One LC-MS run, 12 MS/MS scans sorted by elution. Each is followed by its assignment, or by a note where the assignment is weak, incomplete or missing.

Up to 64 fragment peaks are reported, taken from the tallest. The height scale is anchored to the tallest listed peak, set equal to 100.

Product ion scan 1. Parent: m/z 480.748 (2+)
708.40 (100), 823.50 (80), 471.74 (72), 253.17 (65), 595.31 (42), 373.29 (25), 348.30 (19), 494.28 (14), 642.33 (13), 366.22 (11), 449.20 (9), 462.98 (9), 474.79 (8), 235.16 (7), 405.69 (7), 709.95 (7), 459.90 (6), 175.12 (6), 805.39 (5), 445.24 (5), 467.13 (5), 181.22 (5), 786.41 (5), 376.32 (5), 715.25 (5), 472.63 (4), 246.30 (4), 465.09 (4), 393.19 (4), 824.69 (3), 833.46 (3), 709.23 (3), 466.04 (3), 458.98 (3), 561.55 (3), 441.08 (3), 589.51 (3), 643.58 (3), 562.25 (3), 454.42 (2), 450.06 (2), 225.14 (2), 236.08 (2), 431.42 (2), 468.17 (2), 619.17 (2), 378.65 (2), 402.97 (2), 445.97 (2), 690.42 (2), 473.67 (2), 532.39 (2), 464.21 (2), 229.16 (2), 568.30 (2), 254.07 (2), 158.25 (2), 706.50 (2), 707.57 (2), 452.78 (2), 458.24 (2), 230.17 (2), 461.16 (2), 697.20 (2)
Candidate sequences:
* HDLTTFAR - near certain
PTMs: none; Calculated monoisotopic mass: 959.4825 Da; Share of listed intensity explained: 74%; Bonds covered: 7 of 7; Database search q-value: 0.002; From protein: Uncharacterized protein (PAPYR_6440, A0ABQ8UF94)
What each peak is:
y(1)	175.12
a(2)	225.14
b(2)-H2O	235.16
y(2)	246.30
b(2)	253.17
b(3)-H2O	348.30
b(3)	366.22
y(3)	393.19
b(4)-H2O	449.20
b(4)-H2O 13C	450.06
b(4)	467.13
precursor-H2O^2+	471.74
y(4)	494.28
b(5)	568.30
y(5)	595.31
y(6)-H2O	690.42
y(6)	708.40
y(6) 13C	709.23
b(6)	715.25
b(7)	786.41
y(7)-H2O	805.39
y(7)	823.50
y(7) 13C	824.69

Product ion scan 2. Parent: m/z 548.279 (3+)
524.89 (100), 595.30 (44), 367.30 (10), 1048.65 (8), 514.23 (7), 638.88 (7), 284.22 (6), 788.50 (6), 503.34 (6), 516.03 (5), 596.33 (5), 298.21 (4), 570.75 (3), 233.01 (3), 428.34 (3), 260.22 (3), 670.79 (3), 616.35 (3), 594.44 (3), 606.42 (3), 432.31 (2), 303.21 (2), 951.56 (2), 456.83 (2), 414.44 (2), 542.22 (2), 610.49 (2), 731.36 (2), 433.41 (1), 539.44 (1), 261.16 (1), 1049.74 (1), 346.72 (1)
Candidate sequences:
* [+229.1629]-HPMPYGN[+0.9840]LAEQR - near certain
PTMs: a TMT 6/10/11-plex tag on the N-terminus and deamidation on N7; Calculated monoisotopic mass: 1641.8136 Da; Share of listed intensity explained: 90%; Bonds covered: 9 of 11; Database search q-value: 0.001; From protein: Cobalamin synthesis protein P47K (PAPYR_6463, A0ABQ8UME8)
What each peak is:
b(2)^2+	233.01
b(3)^2+	298.21
y(2)	303.21
b(1)	367.30
b(5)^2+	428.34
y(3)	432.31
y(4)	503.34
b(7)^2+	514.23
y(9)-H2O^2+	516.03
y(9)^2+	524.89
b(8)^2+	570.75
b(3)	595.30
b(3) 13C	596.33
b(9)^2+	606.42
y(5)	616.35
y(11)^2+	638.88
b(10)^2+	670.79
y(7)	788.50
y(8)	951.56
y(9)	1048.65
y(9) 13C	1049.74

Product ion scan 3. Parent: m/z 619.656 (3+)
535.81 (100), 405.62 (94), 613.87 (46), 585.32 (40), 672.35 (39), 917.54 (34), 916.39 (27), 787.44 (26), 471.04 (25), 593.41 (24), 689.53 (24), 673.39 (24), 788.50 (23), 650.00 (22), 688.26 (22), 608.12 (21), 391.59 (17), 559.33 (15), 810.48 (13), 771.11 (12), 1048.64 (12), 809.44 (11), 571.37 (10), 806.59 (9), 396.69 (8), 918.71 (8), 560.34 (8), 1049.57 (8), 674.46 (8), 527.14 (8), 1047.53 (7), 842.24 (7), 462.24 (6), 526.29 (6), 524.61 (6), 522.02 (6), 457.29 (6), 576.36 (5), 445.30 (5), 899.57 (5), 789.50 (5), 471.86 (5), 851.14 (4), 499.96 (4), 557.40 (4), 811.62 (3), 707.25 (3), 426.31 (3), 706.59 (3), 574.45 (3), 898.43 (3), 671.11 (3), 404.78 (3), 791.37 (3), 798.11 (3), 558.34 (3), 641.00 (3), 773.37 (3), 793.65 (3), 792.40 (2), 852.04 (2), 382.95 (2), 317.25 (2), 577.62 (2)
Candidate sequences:
* [+229.1629]-TILDHMEVENQAAR isolated at M+1 - very likely
* [+229.1629]-TILDHMEVEN[+0.9840]QAAR - long shot
Deamidation and a 13C precursor both add about 1 Da.
PTMs: a TMT 6/10/11-plex tag on the N-terminus; Calculated monoisotopic mass: 1854.9461 Da; Share of listed intensity explained: 32%; Bonds covered: 9 of 13; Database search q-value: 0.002; From protein: T-complex protein 1 subunit epsilon (PAPYR_797, A0ABQ8UUH6)
What each peak is (best match):
y(3)	317.25
b(5)^2+	405.62
b(2)-H2O	426.31
y(4)	445.30
b(6)^2+	471.04
b(3)	557.40
y(5)	559.33
b(4)	672.35
y(6)	688.26
y(7)	787.44
b(5)	809.44
y(8)-H2O	898.43
y(8)	916.39
y(9)	1047.53

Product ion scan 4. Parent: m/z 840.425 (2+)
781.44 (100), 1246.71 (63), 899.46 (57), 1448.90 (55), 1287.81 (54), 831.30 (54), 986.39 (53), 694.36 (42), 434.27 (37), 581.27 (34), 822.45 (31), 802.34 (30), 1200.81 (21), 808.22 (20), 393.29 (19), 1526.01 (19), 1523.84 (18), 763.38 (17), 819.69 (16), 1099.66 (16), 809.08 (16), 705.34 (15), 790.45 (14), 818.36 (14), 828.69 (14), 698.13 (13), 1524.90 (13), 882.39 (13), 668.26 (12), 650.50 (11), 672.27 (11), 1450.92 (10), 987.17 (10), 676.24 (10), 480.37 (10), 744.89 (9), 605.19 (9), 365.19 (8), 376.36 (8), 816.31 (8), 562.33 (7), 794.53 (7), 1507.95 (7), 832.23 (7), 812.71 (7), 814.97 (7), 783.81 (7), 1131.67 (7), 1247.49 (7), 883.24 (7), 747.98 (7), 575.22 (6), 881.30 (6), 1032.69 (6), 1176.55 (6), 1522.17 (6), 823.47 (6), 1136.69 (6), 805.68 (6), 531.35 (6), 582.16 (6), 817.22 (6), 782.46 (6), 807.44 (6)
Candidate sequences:
* [+229.1629]-YSTISPPGVN[+0.9840]SDGR - near certain
PTMs: a TMT 6/10/11-plex tag on the N-terminus and deamidation on N10; Calculated monoisotopic mass: 1678.8365 Da; Share of listed intensity explained: 65%; Bonds covered: 11 of 13; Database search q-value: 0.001; From protein: Polypyrimidine tract-binding protein 3 (PAPYR_406, A0ABQ8UZY9)
What each peak is:
a(1)	365.19
b(1)	393.29
y(4)	434.27
b(2)	480.37
y(5)-H2O	531.35
b(3)	581.27
b(3) 13C	582.16
b(4)-H2O	676.24
b(4)	694.36
y(7)	705.34
b(5)-H2O	763.38
b(5)	781.44
b(5) 13C	782.46
y(8)	802.34
precursor-H2O^2+	831.30
y(9)-NH3	882.39
y(9)-NH3 13C	883.24
y(9)	899.46
y(10)	986.39
b(8)	1032.69
y(11)	1099.66
b(9)	1131.67
y(12)	1200.81
b(10)	1246.71
y(13)	1287.81
b(12)	1448.90

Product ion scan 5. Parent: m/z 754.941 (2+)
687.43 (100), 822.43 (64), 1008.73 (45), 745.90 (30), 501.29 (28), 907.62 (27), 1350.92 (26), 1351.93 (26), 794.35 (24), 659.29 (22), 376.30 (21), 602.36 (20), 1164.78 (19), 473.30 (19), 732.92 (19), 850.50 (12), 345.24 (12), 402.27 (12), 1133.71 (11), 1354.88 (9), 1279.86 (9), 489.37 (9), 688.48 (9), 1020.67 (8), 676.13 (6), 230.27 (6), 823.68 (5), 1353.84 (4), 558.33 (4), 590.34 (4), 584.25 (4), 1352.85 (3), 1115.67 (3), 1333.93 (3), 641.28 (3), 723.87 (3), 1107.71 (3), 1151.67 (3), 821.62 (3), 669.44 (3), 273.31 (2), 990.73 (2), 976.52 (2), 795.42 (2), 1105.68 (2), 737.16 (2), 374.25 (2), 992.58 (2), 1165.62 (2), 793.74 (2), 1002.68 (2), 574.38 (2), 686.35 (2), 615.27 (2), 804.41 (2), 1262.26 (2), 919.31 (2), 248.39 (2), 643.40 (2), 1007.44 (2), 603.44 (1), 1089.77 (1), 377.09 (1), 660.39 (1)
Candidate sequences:
* [+229.1629]-N[+0.9840]GVTGYPTLK[+229.1629] - near certain
PTMs: a TMT 6/10/11-plex tag on the N-terminus, deamidation on N1 and a TMT 6/10/11-plex tag on K10; Calculated monoisotopic mass: 1507.8652 Da; Share of listed intensity explained: 73%; Bonds covered: 9 of 9; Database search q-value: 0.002; From protein: protein disulfide-isomerase (PAPYR_5846, A0ABQ8UI21)
What each peak is:
b(1)	345.24
a(2)	374.25
y(1)	376.30
b(2)	402.27
a(3)	473.30
y(2)	489.37
b(3)	501.29
b(4)-H2O	584.25
y(3)	590.34
b(4)	602.36
b(4) 13C	603.44
b(5)-H2O	641.28
b(5)	659.29
b(5) 13C	660.39
y(4)-H2O	669.44
y(4)	687.43
y(4) 13C	688.48
precursor-H2O^2+	745.90
b(6)-H2O	804.41
b(6)	822.43
y(5)	850.50
y(6)	907.62
y(7)-H2O	990.73
a(8)	992.58
y(7)	1008.73
b(8)	1020.67
a(9)	1105.68
y(8)	1107.71
b(9)-H2O	1115.67
b(9)	1133.71
y(9)	1164.78
y(9) 13C	1165.62

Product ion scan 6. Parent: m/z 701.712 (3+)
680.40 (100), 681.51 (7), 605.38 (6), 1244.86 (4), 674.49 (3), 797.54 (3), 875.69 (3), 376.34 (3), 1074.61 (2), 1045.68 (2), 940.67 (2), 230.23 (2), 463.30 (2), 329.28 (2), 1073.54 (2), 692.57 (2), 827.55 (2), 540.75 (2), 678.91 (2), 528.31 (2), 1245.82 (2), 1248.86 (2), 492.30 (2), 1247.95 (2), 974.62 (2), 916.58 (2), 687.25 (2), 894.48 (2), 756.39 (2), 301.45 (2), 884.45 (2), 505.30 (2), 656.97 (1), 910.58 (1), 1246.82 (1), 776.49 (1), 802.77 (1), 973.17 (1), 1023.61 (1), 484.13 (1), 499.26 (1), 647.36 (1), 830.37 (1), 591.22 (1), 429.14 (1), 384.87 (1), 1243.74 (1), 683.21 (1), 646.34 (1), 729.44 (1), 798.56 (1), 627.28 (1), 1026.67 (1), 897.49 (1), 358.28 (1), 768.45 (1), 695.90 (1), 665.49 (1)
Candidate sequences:
* [+229.1629]-VRPGEAQLEFTM[+15.9949]LNPR - very likely
PTMs: a TMT 6/10/11-plex tag on the N-terminus and oxidation on M12; Calculated monoisotopic mass: 2102.1145 Da; Share of listed intensity explained: 5%; Bonds covered: 3 of 15; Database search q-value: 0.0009; From protein: Dolichyl-diphosphooligosaccharide--protein glycosyltransferase 48 kDa subunit (PAPYR_4005, A0ABQ8UM99); Cleavage: one end was not made by the enzyme
What each peak is:
b(1)	329.28
b(8)^2+	540.75
b(9)^2+	605.38

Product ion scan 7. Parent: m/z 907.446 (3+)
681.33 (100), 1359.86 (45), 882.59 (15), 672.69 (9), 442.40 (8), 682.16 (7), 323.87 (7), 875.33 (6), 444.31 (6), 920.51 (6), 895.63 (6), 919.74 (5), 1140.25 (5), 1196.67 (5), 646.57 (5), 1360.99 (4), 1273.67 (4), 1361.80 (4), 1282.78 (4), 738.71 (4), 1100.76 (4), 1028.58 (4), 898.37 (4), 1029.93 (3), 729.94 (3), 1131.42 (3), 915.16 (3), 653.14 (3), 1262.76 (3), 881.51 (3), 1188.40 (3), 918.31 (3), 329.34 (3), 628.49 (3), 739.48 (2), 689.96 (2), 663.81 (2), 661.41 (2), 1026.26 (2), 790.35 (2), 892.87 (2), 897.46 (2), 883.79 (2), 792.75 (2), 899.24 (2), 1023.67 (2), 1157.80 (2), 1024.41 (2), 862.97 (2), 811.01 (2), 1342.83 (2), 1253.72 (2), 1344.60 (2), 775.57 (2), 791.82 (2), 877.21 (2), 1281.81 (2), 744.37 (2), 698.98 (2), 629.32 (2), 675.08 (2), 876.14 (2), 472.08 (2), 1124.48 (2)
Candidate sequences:
* [+229.1629]-VLPNNDFAGSN[+0.9840]GC[+57.0215]VIGNDSDLRR - near certain
PTMs: a TMT 6/10/11-plex tag on the N-terminus, deamidation on N11 and carbamidomethylation on C13; Calculated monoisotopic mass: 2719.3187 Da; Share of listed intensity explained: 63%; Bonds covered: 9 of 22; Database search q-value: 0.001; From protein: S-adenosyl-L-methionine-dependent methyltransferases superfamily protein (PAPYR_4433, A0ABQ8UN05)
What each peak is:
y(5)^2+	323.87
b(1)	329.34
b(2)	442.40
y(3)	444.31
y(5)-H2O	628.49
y(5)	646.57
y(11)^2+	653.14
y(12)-H2O^2+	672.69
y(12)^2+	681.33
b(6)	882.59
b(8)	1100.76
y(21)^2+	1140.25
y(22)^2+	1196.67
b(22)^2+	1273.67
b(11)	1359.86
b(11) 13C	1360.99

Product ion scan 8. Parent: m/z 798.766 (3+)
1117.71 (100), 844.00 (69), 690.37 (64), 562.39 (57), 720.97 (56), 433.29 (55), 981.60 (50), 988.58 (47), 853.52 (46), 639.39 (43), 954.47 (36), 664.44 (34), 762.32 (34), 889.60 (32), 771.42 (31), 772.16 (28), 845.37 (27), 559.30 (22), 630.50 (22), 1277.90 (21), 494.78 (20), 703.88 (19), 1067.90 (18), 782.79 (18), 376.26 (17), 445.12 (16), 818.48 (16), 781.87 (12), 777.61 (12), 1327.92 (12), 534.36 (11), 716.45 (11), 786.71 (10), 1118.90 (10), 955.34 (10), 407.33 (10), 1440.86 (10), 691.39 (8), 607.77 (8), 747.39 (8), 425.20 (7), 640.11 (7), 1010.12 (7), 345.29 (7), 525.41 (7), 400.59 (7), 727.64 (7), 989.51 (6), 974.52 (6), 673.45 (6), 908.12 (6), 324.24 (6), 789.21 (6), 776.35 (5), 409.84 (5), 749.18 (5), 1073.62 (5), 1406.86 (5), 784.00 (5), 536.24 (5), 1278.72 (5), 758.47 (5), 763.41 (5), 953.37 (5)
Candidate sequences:
* [+229.1629]-ADETTAAVEPILTYQQ[+0.9840]GK[+229.1629] - near certain
PTMs: a TMT 6/10/11-plex tag on the N-terminus, deamidation on Q16 and a TMT 6/10/11-plex tag on K18; Calculated monoisotopic mass: 2393.2732 Da; Share of listed intensity explained: 81%; Bonds covered: 13 of 17; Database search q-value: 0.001
What each peak is:
y(1)	376.26
y(2)	433.29
b(8)^2+	494.78
y(7)^2+	534.36
b(9)^2+	559.30
y(3)	562.39
b(10)^2+	607.77
y(9)-H2O^2+	630.50
y(9)^2+	639.39
b(11)^2+	664.44
y(4)-NH3	673.45
y(4)	690.37
y(4) 13C	691.39
y(10)^2+	703.88
b(12)^2+	720.97
b(5)	747.39
b(13)-H2O^2+	762.32
b(13)^2+	771.42
y(12)^2+	789.21
b(6)	818.48
b(14)-H2O^2+	844.00
y(5)	853.52
b(7)	889.60
b(15)-H2O^2+	908.12
y(6)	954.47
y(6) 13C	955.34
b(16)^2+	981.60
b(8)	988.58
b(8) 13C	989.51
b(17)^2+	1010.12
y(7)	1067.90
b(9)	1117.71
b(9) 13C	1118.90
y(9)	1277.90
y(9) 13C	1278.72
b(11)	1327.92
y(10)	1406.86
b(12)	1440.86

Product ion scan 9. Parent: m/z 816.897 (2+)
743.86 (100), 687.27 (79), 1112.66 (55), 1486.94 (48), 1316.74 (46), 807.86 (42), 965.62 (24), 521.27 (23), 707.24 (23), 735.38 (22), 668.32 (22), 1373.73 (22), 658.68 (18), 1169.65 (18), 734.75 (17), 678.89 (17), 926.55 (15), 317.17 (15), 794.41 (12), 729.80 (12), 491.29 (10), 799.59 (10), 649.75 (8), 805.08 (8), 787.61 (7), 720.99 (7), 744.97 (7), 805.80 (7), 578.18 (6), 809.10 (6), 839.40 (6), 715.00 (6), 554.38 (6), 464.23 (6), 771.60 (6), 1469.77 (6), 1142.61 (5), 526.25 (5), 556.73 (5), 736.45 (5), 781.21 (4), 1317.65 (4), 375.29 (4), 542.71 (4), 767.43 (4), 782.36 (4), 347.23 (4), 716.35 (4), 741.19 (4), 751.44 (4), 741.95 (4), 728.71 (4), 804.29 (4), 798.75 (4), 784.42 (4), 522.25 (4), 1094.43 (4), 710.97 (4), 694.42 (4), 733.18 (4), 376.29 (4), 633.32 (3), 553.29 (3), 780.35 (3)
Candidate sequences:
* [+229.1629]-NFSESGNFGFGIQ - near certain
PTMs: a TMT 6/10/11-plex tag on the N-terminus; Calculated monoisotopic mass: 1631.7783 Da; Share of listed intensity explained: 48%; Bonds covered: 9 of 12; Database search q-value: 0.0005; From protein: 60S ribosomal protein L11 (PAPYR_9402, A0ABQ8UFL0); Cleavage: one end was not made by the enzyme
What each peak is:
y(3)	317.17
y(4)	464.23
b(2)	491.29
y(5)	521.27
y(5) 13C	522.25
y(6)	668.32
b(4)	707.24
b(5)	794.41
precursor-H2O^2+	807.86
y(8)	839.40
y(9)	926.55
b(7)	965.62
b(8)	1112.66
y(11)	1142.61
b(9)	1169.65
b(10)	1316.74
b(10) 13C	1317.65
b(11)	1373.73
b(12)-NH3	1469.77
b(12)	1486.94

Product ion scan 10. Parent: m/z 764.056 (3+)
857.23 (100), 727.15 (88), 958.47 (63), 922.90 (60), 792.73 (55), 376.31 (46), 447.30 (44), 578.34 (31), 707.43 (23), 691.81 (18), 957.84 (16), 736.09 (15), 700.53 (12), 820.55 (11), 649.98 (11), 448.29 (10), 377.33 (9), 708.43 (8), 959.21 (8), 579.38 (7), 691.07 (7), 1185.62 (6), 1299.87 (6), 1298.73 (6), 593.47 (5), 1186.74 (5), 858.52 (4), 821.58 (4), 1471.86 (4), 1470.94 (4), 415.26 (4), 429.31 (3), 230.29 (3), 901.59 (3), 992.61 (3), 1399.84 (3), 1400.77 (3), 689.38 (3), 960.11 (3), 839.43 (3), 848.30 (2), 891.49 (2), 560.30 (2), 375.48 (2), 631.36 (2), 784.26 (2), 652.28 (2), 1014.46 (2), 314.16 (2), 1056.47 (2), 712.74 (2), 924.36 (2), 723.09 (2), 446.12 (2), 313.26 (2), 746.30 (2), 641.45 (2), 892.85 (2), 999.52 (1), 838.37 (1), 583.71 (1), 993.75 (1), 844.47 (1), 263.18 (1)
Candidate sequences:
* [+229.1629]-Q[+0.9840]FFADC[+57.0215]GEITALEMAK[+229.1629] - likely
What each peak is:
y(1)	376.31
y(1) 13C	377.33
y(2)-H2O	429.31
y(2)	447.30
y(2) 13C	448.29
y(3)-H2O	560.30
y(3)	578.34
y(3) 13C	579.38
b(8)^2+	593.47
b(9)^2+	649.98
y(4)-H2O	689.38
b(10)-H2O^2+ or b(10)-NH3^2+	691.81
b(10)^2+	700.53
y(4)	707.43
y(4) 13C	708.43
b(11)-H2O^2+	727.15
b(11)^2+	736.09
b(12)^2+	792.73
y(5)	820.55
y(5) 13C	821.58
b(5)	839.43
b(13)^2+	857.23
y(6)	891.49
b(14)^2+	922.90
b(15)^2+ or y(15)-H2O^2+	957.84
y(7)	992.61
y(7) 13C	993.75
b(7)	1056.47
b(8)	1185.62
b(8) 13C	1186.74
b(9)	1298.73
b(10)	1399.84
b(10) 13C	1400.77

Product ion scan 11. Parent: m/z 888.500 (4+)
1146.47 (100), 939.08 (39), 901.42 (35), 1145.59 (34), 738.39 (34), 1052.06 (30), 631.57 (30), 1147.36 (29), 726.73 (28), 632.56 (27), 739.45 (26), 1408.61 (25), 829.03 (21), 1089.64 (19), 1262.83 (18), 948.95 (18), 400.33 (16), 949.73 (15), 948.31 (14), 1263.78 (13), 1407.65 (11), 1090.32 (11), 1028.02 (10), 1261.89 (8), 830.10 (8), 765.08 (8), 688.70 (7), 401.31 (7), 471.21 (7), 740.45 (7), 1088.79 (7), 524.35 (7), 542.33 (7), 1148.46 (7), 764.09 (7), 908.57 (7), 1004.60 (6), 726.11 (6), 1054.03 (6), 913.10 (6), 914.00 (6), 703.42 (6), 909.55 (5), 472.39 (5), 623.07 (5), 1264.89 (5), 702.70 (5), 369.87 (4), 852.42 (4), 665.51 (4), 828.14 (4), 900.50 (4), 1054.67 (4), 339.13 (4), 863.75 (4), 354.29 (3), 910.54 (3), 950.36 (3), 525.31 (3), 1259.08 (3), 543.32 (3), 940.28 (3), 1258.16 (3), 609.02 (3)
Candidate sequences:
* [+229.1629]-Q[+0.9840]FFAAGPFLPHGGVPAAPLALPQQGLPVAAPAGR - likely
* [+229.1629]-QFFAAGPFLPHGGVPAAPLALPQQGLPVAAPAGR isolated at M+1 - long shot
Deamidation and a 13C precursor both add about 1 Da.
From protein: Ribonucleases P/MRP protein subunit RPP25 (PAPYR_6540, A0ABQ8UJH5)
What each peak is (best match):
y(8)^2+	369.87
y(4)	400.33
y(6)-H2O	524.35
y(6)-H2O 13C	525.31
y(6)	542.33
y(6) 13C	543.32
y(13)^2+	631.57
y(8)	738.39
b(6)	852.42
y(10)	908.57
b(16)^2+	913.10
y(20)^2+	948.31
b(17)^2+	948.95
y(23)^2+	1054.67
b(21)^2+	1145.59
y(13)	1261.89
b(26)^2+	1407.65

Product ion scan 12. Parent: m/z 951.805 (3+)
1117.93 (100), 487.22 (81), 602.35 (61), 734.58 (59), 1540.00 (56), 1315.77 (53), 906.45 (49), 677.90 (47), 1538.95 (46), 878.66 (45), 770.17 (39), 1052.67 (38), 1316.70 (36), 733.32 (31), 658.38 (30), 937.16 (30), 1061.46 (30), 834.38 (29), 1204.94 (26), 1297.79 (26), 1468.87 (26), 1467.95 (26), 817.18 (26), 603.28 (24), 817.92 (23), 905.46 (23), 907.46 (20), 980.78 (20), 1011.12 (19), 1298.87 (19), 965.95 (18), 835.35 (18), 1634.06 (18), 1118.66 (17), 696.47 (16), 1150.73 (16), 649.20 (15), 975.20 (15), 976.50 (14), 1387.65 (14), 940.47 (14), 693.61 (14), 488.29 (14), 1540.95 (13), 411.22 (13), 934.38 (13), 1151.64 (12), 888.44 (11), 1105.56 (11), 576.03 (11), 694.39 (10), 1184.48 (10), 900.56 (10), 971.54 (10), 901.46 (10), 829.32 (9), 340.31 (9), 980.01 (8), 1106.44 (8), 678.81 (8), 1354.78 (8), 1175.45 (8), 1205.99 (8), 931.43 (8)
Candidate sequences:
* [+229.1629]-VDQ[+0.9840]FDAPFFGIAPIEAATMDPSQR - very likely
PTMs: a TMT 6/10/11-plex tag on the N-terminus and deamidation on Q3; Calculated monoisotopic mass: 2852.3894 Da; Share of listed intensity explained: 63%; Bonds covered: 13 of 23; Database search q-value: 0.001; From protein: Narbonolide/10-deoxymethynolide synthase PikA1 (PAPYR_8948, A0ABQ8U9J5)
What each peak is:
y(4)	487.22
y(4) 13C	488.29
b(8)^2+	576.03
y(5)	602.35
y(5) 13C	603.28
y(12)^2+	658.38
b(10)^2+	677.90
y(6)	733.32
b(11)^2+	734.58
b(12)^2+	770.17
y(7)	834.38
y(8)-NH3 or b(6)-H2O	888.44
y(8)	905.46
b(6)	906.45
b(6) 13C	907.46
b(15)-NH3^2+	931.43
y(9)	976.50
b(18)^2+	1061.46
y(10)	1105.56
y(10) 13C	1106.44
b(19)-H2O^2+	1117.93
b(8)	1150.73
b(8) 13C	1151.64
b(20)^2+	1184.48
b(9)	1297.79
b(9) 13C	1298.87
y(12)	1315.77
y(12) 13C	1316.70
b(10)	1354.78
b(11)	1467.95
b(11) 13C	1468.87
b(12)	1538.95

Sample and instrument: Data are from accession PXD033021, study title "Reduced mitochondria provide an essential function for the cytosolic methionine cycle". The sample was obtained from Paratrimastix pyriformis. Conditions of this sample: material: cells; tmt channels: differential centrifugation subcellular fractions (LOPIT). Protease: trypsin. Fragmentation by CID; spectra measured on Orbitrap Fusion. Fragment m/z values are accurate only to about 0.5.